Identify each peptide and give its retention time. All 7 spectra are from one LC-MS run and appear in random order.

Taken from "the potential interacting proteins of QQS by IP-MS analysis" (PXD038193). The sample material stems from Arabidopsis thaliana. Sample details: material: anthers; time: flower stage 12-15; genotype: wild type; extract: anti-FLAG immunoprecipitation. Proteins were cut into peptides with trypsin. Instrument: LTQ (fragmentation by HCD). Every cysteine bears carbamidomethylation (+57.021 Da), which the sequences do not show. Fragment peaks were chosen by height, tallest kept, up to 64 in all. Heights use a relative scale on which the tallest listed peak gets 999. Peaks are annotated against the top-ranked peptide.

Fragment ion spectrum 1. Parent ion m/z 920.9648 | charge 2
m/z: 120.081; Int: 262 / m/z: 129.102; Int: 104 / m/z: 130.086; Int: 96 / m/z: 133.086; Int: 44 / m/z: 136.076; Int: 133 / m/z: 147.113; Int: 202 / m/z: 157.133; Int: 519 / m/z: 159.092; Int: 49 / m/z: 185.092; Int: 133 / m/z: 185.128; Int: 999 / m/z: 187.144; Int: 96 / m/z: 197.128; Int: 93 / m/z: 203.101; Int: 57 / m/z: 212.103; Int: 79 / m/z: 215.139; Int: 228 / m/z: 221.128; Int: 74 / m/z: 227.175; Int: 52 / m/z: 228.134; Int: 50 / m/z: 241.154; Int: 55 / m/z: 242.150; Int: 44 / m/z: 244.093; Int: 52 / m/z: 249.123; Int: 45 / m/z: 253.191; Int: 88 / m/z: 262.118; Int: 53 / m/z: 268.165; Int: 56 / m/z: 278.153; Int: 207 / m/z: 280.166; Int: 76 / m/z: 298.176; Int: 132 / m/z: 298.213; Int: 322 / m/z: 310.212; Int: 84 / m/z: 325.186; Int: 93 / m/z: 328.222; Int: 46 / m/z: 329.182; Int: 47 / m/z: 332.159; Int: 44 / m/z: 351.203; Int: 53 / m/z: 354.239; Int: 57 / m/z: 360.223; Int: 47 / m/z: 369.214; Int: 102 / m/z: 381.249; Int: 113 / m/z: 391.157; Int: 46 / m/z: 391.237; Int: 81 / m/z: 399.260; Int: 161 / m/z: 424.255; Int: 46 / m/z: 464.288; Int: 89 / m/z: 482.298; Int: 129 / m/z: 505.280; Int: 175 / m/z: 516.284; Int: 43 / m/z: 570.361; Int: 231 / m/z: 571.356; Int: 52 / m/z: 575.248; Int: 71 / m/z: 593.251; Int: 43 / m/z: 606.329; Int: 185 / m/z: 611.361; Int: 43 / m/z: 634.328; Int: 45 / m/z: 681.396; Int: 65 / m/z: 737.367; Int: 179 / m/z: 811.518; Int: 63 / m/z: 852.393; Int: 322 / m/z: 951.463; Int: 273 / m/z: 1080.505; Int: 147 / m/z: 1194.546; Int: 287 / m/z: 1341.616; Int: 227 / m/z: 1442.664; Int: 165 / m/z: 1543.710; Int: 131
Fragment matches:
120.08 imm. F
129.10 y1-18
130.09 y1-17
147.11 y1
157.13 a2
185.09 int TT-18
185.13 b2
187.14 int LT-28
197.13 int LT-18
203.10 int TT
215.14 int LT
221.13 int TF-28
227.18 int LL
228.13 int NL
244.09 int NE
249.12 int TF
262.12 int FN
278.15 y2
298.21 b3
310.21 int LLT-18
328.22 int LLT
329.18 int TNL
381.25 b4-18
391.24 y3
399.26 b4
482.30 b5-18
505.28 y4
606.33 y5
737.37 y6
852.39 y7
951.46 y8
1080.51 y9
1194.55 y10
1341.62 y11
1442.66 y12
1543.71 y13
Leading candidate: ALLTTFNEVDMTNLMK
How sure: confident
RT: 52.0 min

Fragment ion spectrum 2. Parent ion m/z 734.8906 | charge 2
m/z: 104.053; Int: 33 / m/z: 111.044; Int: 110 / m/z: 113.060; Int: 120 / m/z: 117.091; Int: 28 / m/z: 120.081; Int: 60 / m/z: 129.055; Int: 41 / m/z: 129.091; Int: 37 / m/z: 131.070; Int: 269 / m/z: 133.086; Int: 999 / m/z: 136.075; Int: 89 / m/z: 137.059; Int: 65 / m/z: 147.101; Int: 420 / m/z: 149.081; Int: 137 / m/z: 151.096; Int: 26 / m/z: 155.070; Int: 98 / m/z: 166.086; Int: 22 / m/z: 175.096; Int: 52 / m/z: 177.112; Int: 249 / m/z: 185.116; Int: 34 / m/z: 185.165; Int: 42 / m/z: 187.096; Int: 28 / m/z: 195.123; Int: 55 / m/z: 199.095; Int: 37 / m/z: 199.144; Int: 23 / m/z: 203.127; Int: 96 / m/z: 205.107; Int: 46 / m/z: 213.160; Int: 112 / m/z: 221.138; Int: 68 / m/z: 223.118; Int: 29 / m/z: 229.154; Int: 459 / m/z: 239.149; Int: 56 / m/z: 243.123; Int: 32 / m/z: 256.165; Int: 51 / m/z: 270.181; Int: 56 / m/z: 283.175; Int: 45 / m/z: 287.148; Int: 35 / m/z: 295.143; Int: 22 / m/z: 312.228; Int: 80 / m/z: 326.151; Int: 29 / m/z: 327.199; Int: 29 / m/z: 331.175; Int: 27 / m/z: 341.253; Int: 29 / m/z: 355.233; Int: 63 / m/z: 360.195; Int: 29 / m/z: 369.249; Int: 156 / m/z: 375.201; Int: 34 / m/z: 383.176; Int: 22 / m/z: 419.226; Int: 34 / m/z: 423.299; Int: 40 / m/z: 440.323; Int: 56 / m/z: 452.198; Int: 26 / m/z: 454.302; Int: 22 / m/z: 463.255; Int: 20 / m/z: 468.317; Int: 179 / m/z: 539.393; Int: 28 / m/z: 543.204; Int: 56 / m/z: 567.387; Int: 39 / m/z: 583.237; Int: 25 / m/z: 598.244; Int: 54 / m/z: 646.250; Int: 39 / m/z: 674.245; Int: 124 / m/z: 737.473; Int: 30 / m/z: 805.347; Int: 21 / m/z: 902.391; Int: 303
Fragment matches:
104.05 imm. M
185.17 a2
213.16 b2
229.15 y2
256.17 int VVG
312.23 b3
326.15 int PPM
355.23 int VVVG
360.20 y3
383.18 int PPMG
440.32 a5
468.32 b5
539.39 a6
543.20 int PPMGC
567.39 b6
674.25 int PPMGCM
805.35 y7
902.39 y8
Leading candidate: LVVVGVPPMGCMPL
How sure: confident
RT: 54.2 min

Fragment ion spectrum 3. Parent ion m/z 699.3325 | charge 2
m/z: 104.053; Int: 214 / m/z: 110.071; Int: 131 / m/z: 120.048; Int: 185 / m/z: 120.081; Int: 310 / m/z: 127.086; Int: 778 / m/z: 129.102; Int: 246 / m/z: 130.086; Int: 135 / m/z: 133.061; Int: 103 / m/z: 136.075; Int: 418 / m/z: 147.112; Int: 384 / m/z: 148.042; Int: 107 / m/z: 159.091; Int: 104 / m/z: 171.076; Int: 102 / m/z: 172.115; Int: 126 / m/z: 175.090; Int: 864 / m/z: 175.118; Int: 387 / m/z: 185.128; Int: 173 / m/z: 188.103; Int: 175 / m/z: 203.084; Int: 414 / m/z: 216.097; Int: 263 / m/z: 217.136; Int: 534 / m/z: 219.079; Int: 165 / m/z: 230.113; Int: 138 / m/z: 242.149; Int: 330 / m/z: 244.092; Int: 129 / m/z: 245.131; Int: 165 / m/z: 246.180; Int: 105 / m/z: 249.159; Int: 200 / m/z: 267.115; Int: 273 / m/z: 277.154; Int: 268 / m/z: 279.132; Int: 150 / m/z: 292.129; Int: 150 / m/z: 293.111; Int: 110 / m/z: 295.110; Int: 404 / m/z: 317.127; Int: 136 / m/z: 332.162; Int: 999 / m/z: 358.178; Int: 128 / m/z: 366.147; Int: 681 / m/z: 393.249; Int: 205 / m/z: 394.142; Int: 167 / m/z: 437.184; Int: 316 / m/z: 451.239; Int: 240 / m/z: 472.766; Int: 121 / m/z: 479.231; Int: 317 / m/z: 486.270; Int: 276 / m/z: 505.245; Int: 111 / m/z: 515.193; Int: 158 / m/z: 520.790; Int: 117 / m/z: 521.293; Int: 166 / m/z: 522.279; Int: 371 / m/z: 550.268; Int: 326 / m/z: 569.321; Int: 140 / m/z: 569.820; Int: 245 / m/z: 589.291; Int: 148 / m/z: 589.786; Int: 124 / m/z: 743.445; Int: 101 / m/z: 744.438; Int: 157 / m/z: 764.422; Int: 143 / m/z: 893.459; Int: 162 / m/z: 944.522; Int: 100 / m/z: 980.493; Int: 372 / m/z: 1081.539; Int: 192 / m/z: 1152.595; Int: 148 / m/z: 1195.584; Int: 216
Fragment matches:
104.05 imm. M
120.08 imm. F
129.10 y1-18
130.09 y1-17
147.11 y1
175.09 a2
203.08 b2
246.18 y2
317.13 b3
393.25 y3
589.29 y10-18^2
589.79 y10-17^2
764.42 y6
893.46 y7
980.49 y8
1081.54 y9
1195.58 y10
Leading candidate: AMNTSEELEFVK
How sure: confident
RT: 33.3 min

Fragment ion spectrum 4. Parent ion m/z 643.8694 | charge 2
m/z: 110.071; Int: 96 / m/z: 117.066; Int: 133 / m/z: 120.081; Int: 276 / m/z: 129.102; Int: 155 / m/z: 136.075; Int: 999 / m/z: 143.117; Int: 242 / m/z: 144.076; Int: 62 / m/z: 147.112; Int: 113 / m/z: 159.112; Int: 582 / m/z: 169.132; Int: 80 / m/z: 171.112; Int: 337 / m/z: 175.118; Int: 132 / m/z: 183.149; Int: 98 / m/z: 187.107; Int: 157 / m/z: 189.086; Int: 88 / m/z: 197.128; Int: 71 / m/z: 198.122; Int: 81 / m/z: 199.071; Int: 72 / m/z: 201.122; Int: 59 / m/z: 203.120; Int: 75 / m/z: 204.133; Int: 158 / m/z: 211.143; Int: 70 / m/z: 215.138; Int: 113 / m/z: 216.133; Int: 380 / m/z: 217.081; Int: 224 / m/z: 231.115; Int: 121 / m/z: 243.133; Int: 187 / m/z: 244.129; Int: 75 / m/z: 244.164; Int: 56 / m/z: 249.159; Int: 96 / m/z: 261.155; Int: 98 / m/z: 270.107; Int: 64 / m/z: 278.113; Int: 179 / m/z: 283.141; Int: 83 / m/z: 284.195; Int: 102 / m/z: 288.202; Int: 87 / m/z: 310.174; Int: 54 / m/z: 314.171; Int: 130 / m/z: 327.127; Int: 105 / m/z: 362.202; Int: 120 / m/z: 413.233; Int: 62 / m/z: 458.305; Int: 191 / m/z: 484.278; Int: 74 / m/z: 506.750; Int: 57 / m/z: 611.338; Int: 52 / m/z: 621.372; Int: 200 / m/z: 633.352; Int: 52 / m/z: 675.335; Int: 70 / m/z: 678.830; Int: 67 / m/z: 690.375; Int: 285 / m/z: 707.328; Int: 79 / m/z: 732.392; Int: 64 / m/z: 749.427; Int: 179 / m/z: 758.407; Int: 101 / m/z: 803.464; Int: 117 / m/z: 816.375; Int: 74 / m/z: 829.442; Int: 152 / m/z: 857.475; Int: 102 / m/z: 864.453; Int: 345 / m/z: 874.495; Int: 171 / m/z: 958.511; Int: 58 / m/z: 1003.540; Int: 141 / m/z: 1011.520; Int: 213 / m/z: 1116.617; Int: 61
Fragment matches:
129.10 y1-18
143.12 a2
147.11 y1
171.11 b2
244.13 y2-17
261.16 y2
284.20 b3
314.17 int IEA
362.20 y3
413.23 b4
484.28 b5
633.35 y6
690.38 y7
803.46 y8
857.48 y9-17
874.50 y9
1003.54 y10
1116.62 y11
Leading candidate: AVIEALGSALTNK
How sure: confident
RT: 40.1 min

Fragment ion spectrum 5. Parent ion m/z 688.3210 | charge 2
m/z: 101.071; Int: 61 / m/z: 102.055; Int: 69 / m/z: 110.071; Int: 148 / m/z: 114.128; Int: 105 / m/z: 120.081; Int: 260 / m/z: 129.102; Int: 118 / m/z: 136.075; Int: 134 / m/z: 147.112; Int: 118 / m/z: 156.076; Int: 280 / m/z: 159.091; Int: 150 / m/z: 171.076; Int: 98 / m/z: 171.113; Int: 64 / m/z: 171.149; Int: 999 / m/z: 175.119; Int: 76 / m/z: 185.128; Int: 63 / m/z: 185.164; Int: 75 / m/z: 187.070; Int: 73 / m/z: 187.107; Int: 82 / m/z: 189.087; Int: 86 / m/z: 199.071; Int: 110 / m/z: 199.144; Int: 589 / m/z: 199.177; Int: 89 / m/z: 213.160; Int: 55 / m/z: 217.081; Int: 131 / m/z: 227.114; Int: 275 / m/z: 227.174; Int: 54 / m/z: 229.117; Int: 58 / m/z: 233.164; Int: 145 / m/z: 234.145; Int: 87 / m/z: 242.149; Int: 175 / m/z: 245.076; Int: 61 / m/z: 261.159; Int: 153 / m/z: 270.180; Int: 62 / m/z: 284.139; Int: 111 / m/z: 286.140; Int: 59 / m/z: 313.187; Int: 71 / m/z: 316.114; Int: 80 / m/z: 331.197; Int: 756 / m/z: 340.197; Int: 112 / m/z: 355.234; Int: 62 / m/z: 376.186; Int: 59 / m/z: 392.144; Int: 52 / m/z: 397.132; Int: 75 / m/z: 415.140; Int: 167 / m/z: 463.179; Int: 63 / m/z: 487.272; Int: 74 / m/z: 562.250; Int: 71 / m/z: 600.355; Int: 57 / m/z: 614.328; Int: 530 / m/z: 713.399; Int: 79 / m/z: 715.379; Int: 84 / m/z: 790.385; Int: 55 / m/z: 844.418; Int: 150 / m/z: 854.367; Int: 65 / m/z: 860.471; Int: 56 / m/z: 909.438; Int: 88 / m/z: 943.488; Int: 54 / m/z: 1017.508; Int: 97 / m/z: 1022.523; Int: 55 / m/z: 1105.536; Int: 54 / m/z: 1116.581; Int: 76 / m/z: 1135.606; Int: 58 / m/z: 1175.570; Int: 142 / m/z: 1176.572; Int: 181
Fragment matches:
102.06 a1
110.07 imm. H
120.08 imm. F
156.08 y1
189.09 a2
199.07 b2-18
217.08 b2
227.11 y2
340.20 y3
376.19 int DLF
600.36 y5
715.38 y6
844.42 y7
943.49 y8
Leading candidate: ESTDVEDLFIAH
How sure: confident
RT: 45.0 min

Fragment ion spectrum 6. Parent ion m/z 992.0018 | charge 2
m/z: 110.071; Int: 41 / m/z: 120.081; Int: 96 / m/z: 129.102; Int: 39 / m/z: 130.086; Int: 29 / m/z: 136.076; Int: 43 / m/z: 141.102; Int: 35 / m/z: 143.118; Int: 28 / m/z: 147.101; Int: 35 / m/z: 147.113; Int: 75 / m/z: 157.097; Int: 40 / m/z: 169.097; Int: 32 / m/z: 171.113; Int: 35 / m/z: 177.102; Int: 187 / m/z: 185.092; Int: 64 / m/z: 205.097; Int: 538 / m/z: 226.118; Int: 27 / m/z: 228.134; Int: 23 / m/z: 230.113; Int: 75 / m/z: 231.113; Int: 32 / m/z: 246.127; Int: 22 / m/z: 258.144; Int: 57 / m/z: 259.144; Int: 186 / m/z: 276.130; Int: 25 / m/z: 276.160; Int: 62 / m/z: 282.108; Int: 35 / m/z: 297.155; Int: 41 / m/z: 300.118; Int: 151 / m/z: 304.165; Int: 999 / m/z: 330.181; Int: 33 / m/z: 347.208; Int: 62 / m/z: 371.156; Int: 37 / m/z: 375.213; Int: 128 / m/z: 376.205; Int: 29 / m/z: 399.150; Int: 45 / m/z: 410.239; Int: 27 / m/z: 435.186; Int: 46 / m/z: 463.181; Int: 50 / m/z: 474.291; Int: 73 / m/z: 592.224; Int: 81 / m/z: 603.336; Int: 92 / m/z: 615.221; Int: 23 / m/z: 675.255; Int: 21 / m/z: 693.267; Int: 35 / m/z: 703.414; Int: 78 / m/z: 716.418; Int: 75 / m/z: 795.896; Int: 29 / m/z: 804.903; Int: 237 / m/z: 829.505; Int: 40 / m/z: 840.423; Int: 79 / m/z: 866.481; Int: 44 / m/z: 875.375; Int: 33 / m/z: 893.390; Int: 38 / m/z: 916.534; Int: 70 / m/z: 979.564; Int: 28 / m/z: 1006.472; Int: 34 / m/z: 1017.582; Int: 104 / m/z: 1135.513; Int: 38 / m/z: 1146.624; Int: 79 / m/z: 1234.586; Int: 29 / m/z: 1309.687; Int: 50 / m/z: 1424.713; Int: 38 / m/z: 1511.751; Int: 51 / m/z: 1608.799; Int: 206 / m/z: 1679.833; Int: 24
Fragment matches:
120.08 imm. F
129.10 y1-18
130.09 y1-17
136.08 imm. Y
141.10 int AP-28
143.12 int VA-28
147.11 y1
157.10 int PS-28
169.10 int AP
171.11 int VA
177.10 a2
185.09 int PS
205.10 b2
258.14 y2-18
282.11 int PSD-18
300.12 int PSD
304.17 b3
371.16 int APSD
463.18 int PSDY
474.29 y4
592.22 int PSDYE
603.34 y5
693.27 int PSDYET
716.42 y6
795.90 y14-18^2
804.90 y14^2
829.51 y7
840.42 y15^2
916.53 y8
1017.58 y9
1146.62 y10
1309.69 y11
1424.71 y12
1511.75 y13
1679.83 y15
Leading candidate: GFVAPSDYETSLIEVVEK
How sure: confident
RT: 52.2 min

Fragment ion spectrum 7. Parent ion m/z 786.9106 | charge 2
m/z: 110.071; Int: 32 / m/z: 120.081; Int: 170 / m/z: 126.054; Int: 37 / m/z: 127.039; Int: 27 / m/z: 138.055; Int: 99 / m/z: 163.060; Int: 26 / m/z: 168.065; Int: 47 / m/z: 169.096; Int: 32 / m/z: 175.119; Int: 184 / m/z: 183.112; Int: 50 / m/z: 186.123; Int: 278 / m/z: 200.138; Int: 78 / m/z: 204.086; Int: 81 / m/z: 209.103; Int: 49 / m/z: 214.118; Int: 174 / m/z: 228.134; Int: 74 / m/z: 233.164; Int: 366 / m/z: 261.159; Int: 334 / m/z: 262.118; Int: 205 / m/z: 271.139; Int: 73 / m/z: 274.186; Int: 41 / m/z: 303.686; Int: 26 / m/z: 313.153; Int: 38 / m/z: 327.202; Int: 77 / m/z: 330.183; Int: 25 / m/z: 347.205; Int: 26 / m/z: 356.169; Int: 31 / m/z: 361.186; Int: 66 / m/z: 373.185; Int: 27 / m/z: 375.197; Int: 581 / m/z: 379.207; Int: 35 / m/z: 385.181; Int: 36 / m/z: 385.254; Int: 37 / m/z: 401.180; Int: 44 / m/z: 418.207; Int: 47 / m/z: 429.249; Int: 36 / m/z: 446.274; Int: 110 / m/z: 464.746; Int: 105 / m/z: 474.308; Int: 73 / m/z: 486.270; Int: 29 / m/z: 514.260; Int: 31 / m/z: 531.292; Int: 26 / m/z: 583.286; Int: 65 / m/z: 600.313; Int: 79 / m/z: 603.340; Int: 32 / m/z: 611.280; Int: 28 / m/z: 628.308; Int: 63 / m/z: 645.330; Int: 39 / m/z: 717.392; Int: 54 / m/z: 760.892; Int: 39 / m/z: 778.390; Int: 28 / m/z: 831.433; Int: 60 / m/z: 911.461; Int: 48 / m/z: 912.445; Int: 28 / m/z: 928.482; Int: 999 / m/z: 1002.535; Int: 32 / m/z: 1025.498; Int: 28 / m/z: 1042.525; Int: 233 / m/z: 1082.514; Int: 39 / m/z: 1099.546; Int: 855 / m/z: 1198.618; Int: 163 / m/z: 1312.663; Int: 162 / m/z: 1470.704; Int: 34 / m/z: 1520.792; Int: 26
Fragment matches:
120.08 imm. F
175.12 y1
186.12 int NV-28
214.12 int NV
233.16 a2
261.16 b2
262.12 int FN
271.14 int NVG
274.19 y2
347.21 a3
361.19 int FNV
375.20 b3
385.18 int NVGN
418.21 int FNVG
464.75 y8^2
474.31 y4
514.26 b5-17
531.29 b5
603.34 y5
628.31 b6-17
645.33 b6
717.39 y6
778.39 precursor-17^2
831.43 y7
911.46 y8-17
928.48 y8
1025.50 y9-17
1042.53 y9
1082.51 y10-17
1099.55 y10
1198.62 y11
1312.66 y12
Leading candidate: IFNVGNPNNEVTVR
How sure: confident
RT: 31.0 min